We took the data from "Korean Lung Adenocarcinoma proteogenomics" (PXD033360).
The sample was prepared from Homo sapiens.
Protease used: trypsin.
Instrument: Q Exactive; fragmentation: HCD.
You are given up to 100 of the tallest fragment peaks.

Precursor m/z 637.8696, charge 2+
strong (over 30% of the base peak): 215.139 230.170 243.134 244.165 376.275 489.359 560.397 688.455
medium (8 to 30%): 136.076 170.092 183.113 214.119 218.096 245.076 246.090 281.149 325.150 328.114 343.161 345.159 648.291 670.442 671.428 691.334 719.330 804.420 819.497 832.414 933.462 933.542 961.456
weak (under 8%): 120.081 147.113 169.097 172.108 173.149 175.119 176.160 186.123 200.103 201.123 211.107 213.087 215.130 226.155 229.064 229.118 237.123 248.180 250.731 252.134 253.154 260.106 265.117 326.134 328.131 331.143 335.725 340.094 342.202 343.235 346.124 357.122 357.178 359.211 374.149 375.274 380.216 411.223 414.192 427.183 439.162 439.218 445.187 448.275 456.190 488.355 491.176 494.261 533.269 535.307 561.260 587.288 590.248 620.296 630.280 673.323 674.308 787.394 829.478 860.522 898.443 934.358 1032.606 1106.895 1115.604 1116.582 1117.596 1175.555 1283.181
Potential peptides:
1. LEVNMQALK(tmt) (near certain)
PTMs: a TMT 6/10/11-plex tag on K9; Elemental formula: C53[13C]4H100N13[15N]O16S; Precursor error: -1.6 ppm; Explained intensity: 66%; Cleavages seen: 7 of 8; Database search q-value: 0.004; Source protein: Myosin-11 (MYH11, P35749); Protein positions: 1565-1573; Protein's organism: Homo sapiens; Order not fixed by the main ion series: L1-E2
Fragment assignments: 376.28: y1 | 560.40: y3 | 243.13: b2 | 489.36: y2 | 230.17: tag ion | 215.14: a2 | 688.46: y4 | 214.12: internal-VN | 671.43: y4-NH3 | 819.50: y5 | 933.54: y6 | 218.10: internal-NM-CO | 246.09: internal-NM | 325.15: internal-EVN-H2O | 345.16: internal-VNM | 670.44: y4-H2O | 343.16: internal-EVN | 342.20: b3 | 374.15: internal-NMQ | 201.12: internal-EV-CO | 260.11: internal-MQ | 1032.61: y7 | 439.22: b4-NH3 | 445.19: internal-NMQA | 211.11: internal-EV-H2O | 331.14: internal-MQA | 587.29: b5 | 229.12: internal-EV | 200.10: internal-QA | 186.12: internal-VN-CO | 172.11: internal-QA-CO